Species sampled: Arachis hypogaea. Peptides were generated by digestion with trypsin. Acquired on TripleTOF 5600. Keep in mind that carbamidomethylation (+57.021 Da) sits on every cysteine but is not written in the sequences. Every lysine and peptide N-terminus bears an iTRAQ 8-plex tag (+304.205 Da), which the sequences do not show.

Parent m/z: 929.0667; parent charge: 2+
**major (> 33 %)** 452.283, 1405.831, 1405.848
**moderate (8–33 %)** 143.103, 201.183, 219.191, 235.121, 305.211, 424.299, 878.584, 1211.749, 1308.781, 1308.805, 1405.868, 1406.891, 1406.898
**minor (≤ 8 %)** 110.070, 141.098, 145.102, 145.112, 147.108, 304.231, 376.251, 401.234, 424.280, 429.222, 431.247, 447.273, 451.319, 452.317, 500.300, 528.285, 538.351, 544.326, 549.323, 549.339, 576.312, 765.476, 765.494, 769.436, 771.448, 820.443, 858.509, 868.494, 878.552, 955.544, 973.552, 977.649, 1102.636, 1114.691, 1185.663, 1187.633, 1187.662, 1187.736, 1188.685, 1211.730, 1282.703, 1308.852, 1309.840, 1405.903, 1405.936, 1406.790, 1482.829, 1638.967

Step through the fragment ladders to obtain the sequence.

For the precursor at m/z 929.0667 in charge state 2+, the neutral mass is 1856.119 Da.

y-ion series, C-terminus onward, starting at 19.018 (water plus a proton):
y1 451.319: +432.301 = K(+304.21)
y2 538.351: +87.032 = S
y4 765.476: +227.125 = a gap that fits A + R, or L/I + N, or Q + V (order open)
y5 878.552: +113.076 = L/I
y7 1114.691: +236.139 = a gap that fits H + V (order open)
y8 1211.749: +97.058 = P
y9 1308.805: +97.056 = P
y10 1405.848: +97.043 = P
The whole peptide (MH+) lies 451.28 above the last y ion, matching F with the terminal +304.21

b ladder, starting at 1.007 for a proton, read from the N-terminus:
b1 452.283: +451.276 = F with the terminal +304.21
b2 549.339: +97.056 = P

From these steps alone: FPPP[gap 236.139]L[gap 227.125]SK. L is written for L/I.

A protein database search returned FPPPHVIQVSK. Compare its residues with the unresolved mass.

- HV: calculated 236.127, observed 236.139
- QV: calculated 227.127, observed 227.125
Whole peptide: calculated 1856.113 Da, measured 1856.119.

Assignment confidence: 99%
Annotated peaks: 110.070 imm. H, 235.121 internal PH, 305.211 intact tag, 424.280 a1+, 429.222 internal PPPH, 447.273 internal PHVI, 451.319 y1+, 452.283 b1+, 538.351 y2+, 544.326 internal PPHVI, 549.339 b2+, 765.476 y4+, 878.552 y5+, 1114.691 y7+, 1211.749 y8+, 1308.805 y9+, 1405.848 y10+, 1406.790 b10+